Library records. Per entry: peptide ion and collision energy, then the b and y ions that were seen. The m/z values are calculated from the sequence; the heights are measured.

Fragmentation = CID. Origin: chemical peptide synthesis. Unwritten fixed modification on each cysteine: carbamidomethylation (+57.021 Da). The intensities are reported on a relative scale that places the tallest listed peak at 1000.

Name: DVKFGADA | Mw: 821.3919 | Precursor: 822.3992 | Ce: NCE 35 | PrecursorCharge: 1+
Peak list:
pic 276.119 / 70 y3;
pic 333.140 / 20 y4;
pic 343.198 / 100 b3;
pic 480.209 / 330 y5;
pic 490.266 / 550 b4;
pic 547.287 / 150 b5;
pic 608.304 / 770 y6;
pic 618.325 / 590 b6;
pic 707.372 / 1000 y7;
pic 733.352 / 970 b7

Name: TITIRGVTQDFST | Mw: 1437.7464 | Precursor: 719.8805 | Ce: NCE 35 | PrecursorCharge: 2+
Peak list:
pic 207.098 / 10 y2;
pic 215.139 / 20 b2;
pic 316.187 / 20 b3;
pic 354.166 / 30 y3;
pic 371.235 / 20 b7^2;
pic 429.271 / 10 b4;
pic 469.193 / 50 y4;
pic 485.788 / 20 b9^2;
pic 505.749 / 40 y9^2;
pic 543.301 / 160 b10^2;
pic 562.291 / 30 y10^2;
pic 585.372 / 190 b5;
pic 597.251 / 260 y5;
pic 612.815 / 240 y11^2;
pic 616.835 / 270 b11^2;
pic 642.393 / 260 b6;
pic 660.351 / 1000 b12^2;
pic 669.357 / 80 y12^2;
pic 698.299 / 450 y6;
pic 741.462 / 410 b7;
pic 797.368 / 30 y7;
pic 842.509 / 150 b8;
pic 854.389 / 100 y8;
pic 970.568 / 310 b9;
pic 1010.490 / 80 y9;
pic 1085.595 / 140 b10;
pic 1123.574 / 50 y10;
pic 1224.622 / 100 y11;
pic 1232.663 / 290 b11

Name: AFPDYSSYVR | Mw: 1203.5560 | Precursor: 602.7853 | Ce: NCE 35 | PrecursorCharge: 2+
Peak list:
pic 219.113 / 20 b2;
pic 493.733 / 1000 y8^2;
pic 594.256 / 20 b5;
pic 611.315 / 20 y5;
pic 774.378 / 10 y6;
pic 986.458 / 140 y8

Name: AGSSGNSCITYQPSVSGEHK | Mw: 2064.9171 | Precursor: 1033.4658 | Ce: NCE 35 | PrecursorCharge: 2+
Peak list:
pic 470.236 / 20 y4;
pic 557.268 / 110 y5;
pic 561.226 / 10 b7;
pic 656.336 / 30 y6;
pic 721.257 / 10 b8;
pic 743.368 / 40 y7;
pic 834.341 / 40 b9;
pic 840.421 / 1000 y8;
pic 853.894 / 20 y15^2;
pic 882.404 / 60 y16^2;
pic 925.921 / 40 y17^2;
pic 935.389 / 30 b10;
pic 960.413 / 70 b19^2;
pic 968.480 / 160 y9;
pic 969.437 / 140 y18^2;
pic 997.947 / 30 y19^2;
pic 1098.452 / 70 b11;
pic 1131.543 / 180 y10;
pic 1226.511 / 240 b12;
pic 1232.591 / 390 y11;
pic 1323.563 / 10 b13;
pic 1345.675 / 70 y12;
pic 1505.705 / 60 y13;
pic 1509.664 / 40 b15;
pic 1592.737 / 50 y14;
pic 1596.696 / 10 b16;
pic 1782.760 / 20 b18

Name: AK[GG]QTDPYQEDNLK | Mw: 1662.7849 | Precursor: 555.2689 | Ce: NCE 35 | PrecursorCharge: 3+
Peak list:
pic 245.137 / 760 y4^2;
pic 260.197 / 10 y2;
pic 272.148 / 20 b4^2;
pic 314.182 / 120 b2;
pic 329.661 / 70 b5^2;
pic 374.240 / 190 y3;
pic 378.188 / 60 b6^2;
pic 442.241 / 110 b3;
pic 455.219 / 40 y7^2;
pic 459.719 / 300 b7^2;
pic 489.267 / 120 y4;
pic 503.746 / 1000 y8^2;
pic 523.749 / 470 b8^2;
pic 543.289 / 460 b4;
pic 561.259 / 20 y9^2;
pic 588.270 / 90 b9^2;
pic 611.783 / 80 y10^2;
pic 618.309 / 350 y5;
pic 645.784 / 30 b10^2;
pic 658.315 / 450 b5;
pic 675.812 / 260 y11^2;
pic 702.805 / 70 b11^2;
pic 746.368 / 530 y6;
pic 755.368 / 60 b6;
pic 759.347 / 60 b12^2;
pic 796.881 / 30 y12^2;
pic 909.431 / 40 y7;
pic 918.432 / 80 b7;
pic 1006.484 / 40 y8